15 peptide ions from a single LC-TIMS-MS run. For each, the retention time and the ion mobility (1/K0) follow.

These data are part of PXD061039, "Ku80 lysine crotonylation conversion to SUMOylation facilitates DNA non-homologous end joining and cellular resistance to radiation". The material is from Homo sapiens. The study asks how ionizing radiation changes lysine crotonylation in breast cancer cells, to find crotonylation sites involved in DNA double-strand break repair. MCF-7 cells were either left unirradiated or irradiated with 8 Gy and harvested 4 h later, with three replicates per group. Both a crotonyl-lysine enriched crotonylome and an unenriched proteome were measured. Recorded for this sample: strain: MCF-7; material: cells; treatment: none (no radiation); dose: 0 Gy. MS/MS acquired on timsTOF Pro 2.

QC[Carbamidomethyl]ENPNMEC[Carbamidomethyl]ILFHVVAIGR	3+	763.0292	74.3	1.002
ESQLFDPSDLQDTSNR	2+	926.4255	42.2	1.137
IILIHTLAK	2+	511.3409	26.2	0.898
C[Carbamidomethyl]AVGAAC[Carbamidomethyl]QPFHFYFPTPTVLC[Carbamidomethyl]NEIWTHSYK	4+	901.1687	78.9	1.134
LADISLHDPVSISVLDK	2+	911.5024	58.9	1.178
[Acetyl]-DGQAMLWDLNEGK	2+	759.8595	60.2	1.038
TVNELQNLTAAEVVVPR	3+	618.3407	58.5	0.910
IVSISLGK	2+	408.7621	23.3	0.778
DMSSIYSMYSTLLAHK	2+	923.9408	76.9	1.200
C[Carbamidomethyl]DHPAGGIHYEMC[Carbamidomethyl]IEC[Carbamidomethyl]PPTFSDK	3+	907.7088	41.3	0.980
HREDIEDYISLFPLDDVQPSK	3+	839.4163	72.6	0.953
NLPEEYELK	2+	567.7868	25.5	0.912
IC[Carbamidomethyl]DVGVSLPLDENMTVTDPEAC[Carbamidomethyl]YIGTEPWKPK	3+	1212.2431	75.6	1.130
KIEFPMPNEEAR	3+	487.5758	29.5	0.817
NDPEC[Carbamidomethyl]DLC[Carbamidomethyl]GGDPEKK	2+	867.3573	8.6	1.072